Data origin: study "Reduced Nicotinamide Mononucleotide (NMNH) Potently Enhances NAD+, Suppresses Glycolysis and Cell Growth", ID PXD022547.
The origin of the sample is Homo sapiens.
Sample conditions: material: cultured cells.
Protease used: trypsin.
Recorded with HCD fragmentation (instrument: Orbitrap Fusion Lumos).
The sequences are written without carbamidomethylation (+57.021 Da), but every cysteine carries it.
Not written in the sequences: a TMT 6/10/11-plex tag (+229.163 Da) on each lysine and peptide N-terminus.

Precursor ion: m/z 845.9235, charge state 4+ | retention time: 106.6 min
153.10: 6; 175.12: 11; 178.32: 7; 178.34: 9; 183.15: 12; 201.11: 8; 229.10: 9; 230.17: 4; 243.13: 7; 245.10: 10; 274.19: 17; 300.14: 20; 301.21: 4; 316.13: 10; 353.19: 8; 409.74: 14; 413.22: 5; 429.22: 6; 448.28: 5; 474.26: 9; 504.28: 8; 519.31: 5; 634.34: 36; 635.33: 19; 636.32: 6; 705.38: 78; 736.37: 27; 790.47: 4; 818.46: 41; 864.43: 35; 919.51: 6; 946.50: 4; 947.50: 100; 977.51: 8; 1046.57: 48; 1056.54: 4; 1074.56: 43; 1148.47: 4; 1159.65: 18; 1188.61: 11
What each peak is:
947.50,b7
705.38,b5
1046.57,b8
1074.56,y9
818.46,b6
634.34,b4
864.43,y7
736.37,y6
300.14,internal PMA
1159.65,b9
274.19,y2
175.12,y1
1188.61,y10
229.10,internal PM
504.28,y4
201.11,internal PM-CO
977.51,y8
243.13,internal LE
919.51,a7
448.28,b2
413.22,internal IPMA
519.31,b3
230.17,cleaved tag
301.21,b1
790.47,a6
Call: AFADALEVIPMALSENSGM[+15.9949]NPIQTMTEVR
Confidence: 0.55
Runners-up: AFADALEVIPM[+15.9949]ALSENSGMNPIQTMTEVR (confidence 0.45)
Localization is not certain.